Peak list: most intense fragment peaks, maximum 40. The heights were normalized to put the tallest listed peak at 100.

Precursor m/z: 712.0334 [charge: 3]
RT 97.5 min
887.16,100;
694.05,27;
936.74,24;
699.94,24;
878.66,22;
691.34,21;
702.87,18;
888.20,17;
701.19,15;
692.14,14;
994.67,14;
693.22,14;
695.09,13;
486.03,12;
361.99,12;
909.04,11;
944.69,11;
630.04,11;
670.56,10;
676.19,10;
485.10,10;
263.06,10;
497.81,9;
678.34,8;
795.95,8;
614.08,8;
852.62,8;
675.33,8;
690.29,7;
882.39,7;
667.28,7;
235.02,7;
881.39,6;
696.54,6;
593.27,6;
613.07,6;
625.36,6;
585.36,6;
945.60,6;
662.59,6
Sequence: DFVPSALAFLMNNEPEIVK
Match probability: 90%
Error: -1.5 ppm
Cleavages seen: 6 of 18
Measured neutral mass: 2133.078 Da
Stretches of unproven order: D1-F2, P4-L7, F9-E14, P15-V18
Explained peaks: 235.02: a(2); 263.06: b(2); 361.99: b(3); 585.36: y(5); 667.28: y(11)++; 694.05: y(12)-H2O++; 696.54: y(6)-H2O; 702.87: y(12)++; 887.16: y(16)++; 936.74: y(17)++; 994.67: b(18)++

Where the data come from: Enzymatic digestion was performed using trypsin. The spectra were recorded with CID fragmentation. Fragment masses are of low resolution, good to about 0.5 m/z.